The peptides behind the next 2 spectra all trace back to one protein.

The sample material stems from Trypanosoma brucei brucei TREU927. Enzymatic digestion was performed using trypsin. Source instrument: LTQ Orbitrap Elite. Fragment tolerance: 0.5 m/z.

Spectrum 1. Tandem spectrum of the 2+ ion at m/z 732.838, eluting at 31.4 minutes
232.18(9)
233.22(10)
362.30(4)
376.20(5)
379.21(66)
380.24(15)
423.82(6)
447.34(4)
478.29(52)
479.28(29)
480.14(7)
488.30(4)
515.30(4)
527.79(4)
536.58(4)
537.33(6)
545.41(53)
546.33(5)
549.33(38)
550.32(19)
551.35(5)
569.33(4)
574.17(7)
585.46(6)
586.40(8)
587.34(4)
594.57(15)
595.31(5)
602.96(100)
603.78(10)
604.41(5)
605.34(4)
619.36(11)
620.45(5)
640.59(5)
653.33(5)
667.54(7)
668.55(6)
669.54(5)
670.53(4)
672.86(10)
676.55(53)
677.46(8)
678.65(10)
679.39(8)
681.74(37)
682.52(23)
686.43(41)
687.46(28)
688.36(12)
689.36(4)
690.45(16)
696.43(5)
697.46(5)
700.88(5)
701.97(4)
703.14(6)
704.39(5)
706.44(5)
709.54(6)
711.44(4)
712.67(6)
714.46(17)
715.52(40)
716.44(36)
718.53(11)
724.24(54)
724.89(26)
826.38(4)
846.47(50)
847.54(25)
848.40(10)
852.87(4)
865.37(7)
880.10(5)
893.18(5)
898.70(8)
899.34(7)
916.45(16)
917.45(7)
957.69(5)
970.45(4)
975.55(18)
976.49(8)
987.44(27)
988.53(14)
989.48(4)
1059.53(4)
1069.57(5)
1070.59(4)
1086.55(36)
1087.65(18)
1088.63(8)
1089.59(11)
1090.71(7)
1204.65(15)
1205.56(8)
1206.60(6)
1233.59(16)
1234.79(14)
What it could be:
1) LFDNEC[Carbamidomethyl]HAVFGR - 0.99
Ion assignments:
232.18 → y2 +GR
379.21 → y3 +F
478.29 → y4 +V
549.33 → y5 +A
686.43 → y6 +H
846.47 → y7 +C[Carbamidomethyl]
975.55 → y8 +E
488.30 → y8++
1089.59 → y9 +N
545.41 → y9++
1204.65 → y10 +D
602.96 → y10++
676.55 → y11++ +F
376.20 → b3 +LFD
619.36 → b5 +NE
916.45 → b7 +C[Carbamidomethyl]H
987.44 → b8 +A
1086.55 → b9 +V
1233.59 → b10 +F
362.30 → y3-NH3
899.34 → b7-NH3
970.45 → b8-NH3
1069.57 → b9-NH3
233.22 → a2
724.24 → precursor-H2O++
380.24 → y3 isotope
620.45 → b5 isotope
847.54 → y7 isotope
917.45 → b7 isotope
976.49 → y8 isotope
988.53 → b8 isotope
1070.59 → b9-NH3 isotope
1087.65 → b9 isotope
1090.71 → y9 isotope

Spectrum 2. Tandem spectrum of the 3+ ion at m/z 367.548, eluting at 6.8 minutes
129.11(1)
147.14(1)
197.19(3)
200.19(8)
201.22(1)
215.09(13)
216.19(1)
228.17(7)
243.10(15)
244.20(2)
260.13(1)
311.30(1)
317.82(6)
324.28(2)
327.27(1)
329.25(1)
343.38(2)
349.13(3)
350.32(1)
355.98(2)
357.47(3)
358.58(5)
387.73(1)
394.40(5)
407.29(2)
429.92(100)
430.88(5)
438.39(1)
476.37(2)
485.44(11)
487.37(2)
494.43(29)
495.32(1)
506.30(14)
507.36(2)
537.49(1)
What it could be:
1) LEAGKDVQIK - 0.99
Ion assignments:
487.37 → y4
394.40 → y7++ +GKD
429.92 → y8++ +A
494.43 → y9++ +E
243.10 → b2 +LE
485.44 → y9-H2O++
215.09 → a2

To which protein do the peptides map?
50S ribosomal protein L2, putative (Tb05.27M3.500, Q57Z57).

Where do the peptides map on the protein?
LEAGKDVQIK (65-74), LFDNECHAVFGR (297-308).

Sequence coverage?
5% (22 of 411 residues).